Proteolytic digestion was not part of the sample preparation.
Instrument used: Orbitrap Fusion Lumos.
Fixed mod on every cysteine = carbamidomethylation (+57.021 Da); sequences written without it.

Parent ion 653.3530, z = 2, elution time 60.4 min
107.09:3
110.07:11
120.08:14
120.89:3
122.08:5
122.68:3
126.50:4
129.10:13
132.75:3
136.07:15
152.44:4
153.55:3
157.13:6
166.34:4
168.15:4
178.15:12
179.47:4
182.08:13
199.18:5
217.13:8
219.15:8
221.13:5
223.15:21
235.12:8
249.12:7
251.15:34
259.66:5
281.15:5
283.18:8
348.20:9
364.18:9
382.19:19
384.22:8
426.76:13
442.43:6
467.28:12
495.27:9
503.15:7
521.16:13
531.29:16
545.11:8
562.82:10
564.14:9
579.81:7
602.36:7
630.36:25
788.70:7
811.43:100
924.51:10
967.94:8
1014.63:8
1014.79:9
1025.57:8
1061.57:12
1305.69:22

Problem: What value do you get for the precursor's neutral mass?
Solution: M = (m/z − 1.00728) × 2 = 1304.691 Da.

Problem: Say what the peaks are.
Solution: 182.08 [y1], 281.15 [y2], 811.43 [y7], 924.51 [y8], 1061.57 [y9], 531.29 [y9(2+)], 579.81 [y10(2+)], 382.19 [b3], 495.27 [b4], 562.82 [b10(2+)], 364.18 [b3-H2O], 217.13 [a2], 467.28 [a4], 1305.69 [p], 221.13 [internal TF-CO], 223.15 [internal HL-CO], 235.12 [internal PH], 249.12 [internal TF], 251.15 [internal HL], 283.18 [internal PGK], 348.20 [internal PHL], 384.22 [internal PGKT], 630.36 [internal PGKTFV], 110.07 [immonium H], 120.08 [immonium F], 136.07 [immonium Y]

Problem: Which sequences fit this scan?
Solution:
#1 FPHLPGKTFVY | 0.99

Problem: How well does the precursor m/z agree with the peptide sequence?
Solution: The m/z should be 653.3531 in theory, so the error is -0.2 ppm.

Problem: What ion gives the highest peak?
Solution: The identity of the m/z 811.43 peak is y7: the last 7 residues (PGKTFVY), charge 1+.

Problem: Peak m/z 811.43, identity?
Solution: The ion at m/z 811.43 is y7, corresponding to the last 7 residues (PGKTFVY), charge 1+.